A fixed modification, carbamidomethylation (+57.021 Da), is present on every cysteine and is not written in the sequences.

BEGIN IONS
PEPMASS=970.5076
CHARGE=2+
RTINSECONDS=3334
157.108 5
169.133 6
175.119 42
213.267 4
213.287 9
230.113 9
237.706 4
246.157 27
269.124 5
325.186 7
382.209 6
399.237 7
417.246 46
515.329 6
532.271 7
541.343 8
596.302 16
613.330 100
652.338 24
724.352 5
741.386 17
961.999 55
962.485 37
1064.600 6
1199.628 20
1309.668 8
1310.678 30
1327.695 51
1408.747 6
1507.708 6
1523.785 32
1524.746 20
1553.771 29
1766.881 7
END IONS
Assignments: b5 = 613.330; p-NH3 2+ = 961.999; y11 = 1327.695; y3 = 417.246; y1 = 175.119; b13 = 1523.785; y11-NH3 = 1310.678; y13-NH3 = 1524.746; y10 = 1199.628; b6 = 741.386; b5-NH3 = 596.302; y11-H2O = 1309.668; y4 = 532.271; b3 = 399.237; y15-NH3 = 1766.881; b3-NH3 = 382.209; b12 = 1408.747; b9 = 1064.600; b6-NH3 = 724.352; y1-H2O = 157.108
Shortlist:
1. RLEVDQPILTNEDLER: 0.90
Modified residues: none; Chemical formula: C82H138N24O30; Theoretical neutral mass: 1939.0011 Da; Precursor mass error: -0.2 ppm; Explained intensity: 73%; Cleavages seen: 7 of 15; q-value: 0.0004; Protein match: Glutamate synthase [NADPH] large chain (HYPDE_36873, N0BF47); Position in protein: 591-606; Neutral mass: 1939.001 Da

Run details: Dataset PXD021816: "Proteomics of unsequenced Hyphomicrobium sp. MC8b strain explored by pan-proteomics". Sample organism: Hyphomicrobium sp. MC8b. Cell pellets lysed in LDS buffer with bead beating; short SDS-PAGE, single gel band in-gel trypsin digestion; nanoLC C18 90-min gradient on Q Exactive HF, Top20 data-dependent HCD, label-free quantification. Proteins were subjected to digestion with trypsin. Mass spectrometer used: Q Exactive HF.